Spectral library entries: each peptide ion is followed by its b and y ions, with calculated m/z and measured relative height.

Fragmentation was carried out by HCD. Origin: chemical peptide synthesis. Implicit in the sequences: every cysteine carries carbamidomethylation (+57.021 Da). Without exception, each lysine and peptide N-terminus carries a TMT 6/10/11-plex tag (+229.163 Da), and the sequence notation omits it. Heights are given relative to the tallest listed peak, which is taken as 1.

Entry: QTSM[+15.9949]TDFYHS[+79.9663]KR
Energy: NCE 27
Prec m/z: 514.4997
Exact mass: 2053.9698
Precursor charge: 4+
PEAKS
120.0811: 0.090 <F immonium>
175.1190: 0.230 <y1>
266.6920: 0.050 <y2^2>
333.8373: 0.060 <y5^3>
358.2288: 0.170 <b1>
382.8601: 0.130 <y6^3>
418.7207: 0.150 <y4^2>
421.2025: 0.110 <y7^3>
454.8850: 0.230 <y8^3>
459.2765: 0.470 <b2>
500.2523: 0.290 <y5^2>
503.8968: 0.190 <y9^3>
546.3085: 0.540 <b3>
573.7866: 0.620 <y6^2>
631.3000: 0.570 <y7^2>
681.8239: 1.000 <y8^2>
693.3439: 0.260 <b4>
755.3416: 0.300 <y9^2>
909.4185: 0.060 <b6>

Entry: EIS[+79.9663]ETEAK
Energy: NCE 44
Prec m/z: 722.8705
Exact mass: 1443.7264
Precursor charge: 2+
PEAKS
359.2128: 1.000 <b1>
376.2757: 0.460 <y1>
447.3128: 0.310 <y2>
472.2969: 0.210 <b2>
576.3555: 0.110 <y3>
677.4031: 0.130 <y4>
806.4457: 0.070 <y5>

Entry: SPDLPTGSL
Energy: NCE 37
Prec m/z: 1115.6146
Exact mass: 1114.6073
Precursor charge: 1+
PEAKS
219.1339: 0.020 <y2>
317.2022: 0.280 <b1>
377.2031: 0.020 <y4>
474.2558: 0.120 <y5>
529.2819: 1.000 <b3>
587.3399: 0.010 <y6>
642.3660: 0.120 <b4>
739.4188: 0.020 <b5>
840.4664: 0.010 <b6>

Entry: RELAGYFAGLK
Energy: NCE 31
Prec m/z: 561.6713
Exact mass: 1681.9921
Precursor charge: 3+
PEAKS
245.1835: 0.040 <y2^2>
258.1606: 0.060 <b2^2>
309.2128: 0.020 <y4^2>
314.7026: 0.020 <b3^2>
350.2212: 0.040 <b4^2>
376.2757: 0.480 <y1>
378.7319: 0.110 <b5^2>
382.7470: 0.020 <y5^2>
460.2636: 0.430 <b6^2>
489.3598: 0.200 <y2>
533.7978: 0.830 <b7^2>
546.3813: 1.000 <y3>
569.3163: 0.690 <b8^2>
597.8271: 0.300 <b9^2>
617.4184: 0.640 <y4>
628.3979: 0.020 <b3>
654.3691: 0.130 <b10^2>
699.4351: 0.030 <b4>
756.4565: 0.120 <b5>
919.5199: 0.240 <b6>
927.5501: 0.010 <y6>
984.5716: 0.030 <y7>
1055.6086: 0.020 <y8>
1066.5883: 0.110 <b7>
1137.6254: 0.030 <b8>
1168.6927: 0.020 <y9>
1194.6469: 0.060 <b9>
1307.7310: 0.010 <b10>

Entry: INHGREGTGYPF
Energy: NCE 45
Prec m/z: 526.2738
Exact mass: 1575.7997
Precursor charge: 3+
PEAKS
166.0863: 0.050 <y1>
263.1390: 1.000 <y2>
297.6817: 0.090 <b3^2>
326.1924: 0.060 <b4^2>
343.2543: 0.180 <b1>
404.2430: 0.080 <b5^2>
457.2972: 0.290 <b2>
468.7643: 0.040 <b6^2>
497.2750: 0.060 <b7^2>
547.7988: 0.120 <b8^2>
576.3096: 0.330 <b9^2>
594.3561: 0.140 <b3>
651.3776: 0.100 <b4>
657.8412: 0.010 <b10^2>
1151.6119: 0.040 <b9>

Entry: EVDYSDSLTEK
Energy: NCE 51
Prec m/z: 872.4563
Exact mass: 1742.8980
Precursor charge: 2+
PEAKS
359.2128: 1.000 <b1>
376.2757: 0.160 <y1>
458.2812: 0.190 <b2>
505.3183: 0.050 <y2>
573.3082: 0.680 <b3>
606.3660: 0.030 <y3>
736.3715: 0.050 <b4>
823.4035: 0.020 <b5>
938.4305: 0.090 <b6>

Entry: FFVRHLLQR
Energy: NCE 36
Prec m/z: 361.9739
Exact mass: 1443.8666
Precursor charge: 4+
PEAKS
175.1190: 0.500 <y1>
303.1775: 0.720 <y2>
306.1833: 0.030 <b5^3>
333.7059: 0.050 <y5^2>
377.2386: 0.510 <b1>
390.2419: 1.000 <b4^2>
411.7565: 0.070 <y6^2>
416.2616: 0.630 <y3>
458.7714: 0.280 <b5^2>
461.2907: 0.100 <y7^2>
515.3134: 0.050 <b6^2>
524.3070: 0.430 <b2>
529.3456: 0.160 <y4>
534.8249: 0.070 <y8^2>
623.3754: 0.270 <b3>
666.4045: 0.080 <y5>
779.4766: 0.220 <b4>
916.5355: 0.010 <b5>

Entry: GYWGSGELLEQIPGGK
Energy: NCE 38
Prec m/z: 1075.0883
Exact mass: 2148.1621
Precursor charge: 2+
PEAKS
287.1917: 0.120 <b1>
376.2757: 0.200 <y1>
433.2972: 0.070 <y2>
450.2550: 0.190 <b2>
490.3187: 0.050 <y3>
587.3714: 1.000 <y4>
636.3343: 0.100 <b3>
693.3558: 0.060 <b4>
700.4555: 0.090 <y5>
780.3878: 0.050 <b5>
828.5141: 0.020 <y6>
837.4092: 0.040 <b6>
957.5566: 0.020 <y7>
966.4518: 0.170 <b7>
1070.6407: 0.020 <y8>
1079.5359: 0.100 <b8>
1192.6200: 0.050 <b9>
1321.6626: 0.070 <b10>
1449.7212: 0.050 <b11>
1562.8052: 0.010 <b12>

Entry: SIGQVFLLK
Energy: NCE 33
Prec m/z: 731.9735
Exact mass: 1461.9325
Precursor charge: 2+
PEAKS
317.2022: 0.600 <b1>
376.2757: 1.000 <y1>
430.2863: 0.590 <b2>
487.3078: 0.220 <b3>
489.3598: 0.490 <y2>
602.4438: 0.350 <y3>
615.3663: 0.570 <b4>
714.4348: 0.640 <b5>
749.5123: 0.780 <y4>
848.5807: 0.260 <y5>
861.5032: 0.370 <b6>
974.5872: 0.330 <b7>
976.6393: 0.080 <y6>
1033.6608: 0.420 <y7>
1087.6713: 0.260 <b8>
1146.7448: 0.140 <y8>

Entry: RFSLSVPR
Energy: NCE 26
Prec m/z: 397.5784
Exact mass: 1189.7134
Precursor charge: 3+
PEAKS
175.1190: 0.233 <y1>
193.6393: 0.200 <b1^2>
267.1735: 0.100 <b2^2>
272.1717: 0.367 <y2>
310.6895: 0.133 <b3^2>
367.2315: 0.067 <b4^2>
371.2401: 0.167 <y3>
410.7476: 0.367 <b5^2>
458.2722: 1.000 <y4>
460.2818: 0.767 <b6^2>
508.8082: 0.100 <b7^2>
571.3562: 0.200 <y5>
658.3882: 0.100 <y6>
805.4567: 0.067 <y7>
820.4879: 0.067 <b5>
919.5563: 0.033 <b6>

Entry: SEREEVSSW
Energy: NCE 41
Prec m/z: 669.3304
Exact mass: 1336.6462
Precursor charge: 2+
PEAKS
205.0972: 0.794 <y1>
292.1292: 0.456 <y2>
317.2022: 0.191 <b1>
366.1979: 0.206 <b4^2>
379.1612: 0.029 <y3>
430.7192: 1.000 <b5^2>
446.2448: 0.353 <b2>
480.2534: 0.132 <b6^2>
523.7694: 0.221 <b7^2>
567.2855: 0.265 <b8^2>
602.3459: 0.059 <b3>
731.3885: 0.074 <b4>
860.4312: 0.338 <b5>
892.4159: 0.147 <y7>
959.4995: 0.059 <b6>
1021.4585: 0.059 <y8>
1046.5316: 0.059 <b7>
1133.5636: 0.029 <b8>